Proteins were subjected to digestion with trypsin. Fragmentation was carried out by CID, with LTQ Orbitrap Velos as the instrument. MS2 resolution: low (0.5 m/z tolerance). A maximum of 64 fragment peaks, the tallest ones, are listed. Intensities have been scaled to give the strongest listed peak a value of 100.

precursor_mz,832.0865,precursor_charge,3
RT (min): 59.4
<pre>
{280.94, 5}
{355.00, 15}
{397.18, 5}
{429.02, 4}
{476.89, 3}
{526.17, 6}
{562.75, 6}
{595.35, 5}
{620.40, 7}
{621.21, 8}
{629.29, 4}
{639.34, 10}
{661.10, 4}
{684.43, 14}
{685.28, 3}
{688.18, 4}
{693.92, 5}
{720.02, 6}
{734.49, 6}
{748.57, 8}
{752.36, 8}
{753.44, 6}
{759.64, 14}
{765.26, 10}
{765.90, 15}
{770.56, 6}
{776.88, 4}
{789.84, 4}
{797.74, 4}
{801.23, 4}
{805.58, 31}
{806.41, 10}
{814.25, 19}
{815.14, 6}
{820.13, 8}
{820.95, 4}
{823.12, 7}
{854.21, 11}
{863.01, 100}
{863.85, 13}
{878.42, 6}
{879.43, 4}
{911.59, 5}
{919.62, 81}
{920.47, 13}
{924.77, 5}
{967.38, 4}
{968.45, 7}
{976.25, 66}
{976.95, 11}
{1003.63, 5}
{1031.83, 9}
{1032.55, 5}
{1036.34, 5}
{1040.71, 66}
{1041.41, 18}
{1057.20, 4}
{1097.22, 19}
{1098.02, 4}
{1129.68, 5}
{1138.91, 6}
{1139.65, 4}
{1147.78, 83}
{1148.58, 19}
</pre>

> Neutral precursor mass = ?
Taking the proton mass 1.00728 off the m/z and then multiplying by 3 gives 2493.238 Da.

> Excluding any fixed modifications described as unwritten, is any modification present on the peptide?
No, there is none to report.

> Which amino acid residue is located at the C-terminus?
R = arginine.

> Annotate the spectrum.
397.18 [b4-H2O] | 595.35 [y5] | 639.34 [b6-H2O] | 684.43 [y13++] | 720.02 [y14++] | 748.57 [y15++] | 752.36 [b7-H2O] | 770.56 [b7] | 805.58 [y16++] | 863.01 [y17++] | 919.62 [y18++] | 976.25 [y19++] | 1040.71 [y20++] | 1097.22 [y21++] | 1147.78 [y22++]

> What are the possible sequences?
TVTLELLDNGAGADATKNDGIYSR
Probability correct: 99%

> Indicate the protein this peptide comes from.
Calcium-activated chloride channel regulator 1 (CLCA1, Q9TUB5), residues 639 to 662; the same sequence is also encoded elsewhere (other genes: 27).

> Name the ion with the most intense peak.
The peak at m/z 863.01 comes from y17++, that is, the last 17 residues (DNGAGADATKNDGIYSR), charge 2+.

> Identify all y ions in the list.
y5, y13, y14, y15, y16, y17, y18, y19, y20, y21 and y22.

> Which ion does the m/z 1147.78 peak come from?
The signal at m/z 1147.78 is annotated y22++: the last 22 residues (TLELLDNGAGADATKNDGIYSR), charge 2+.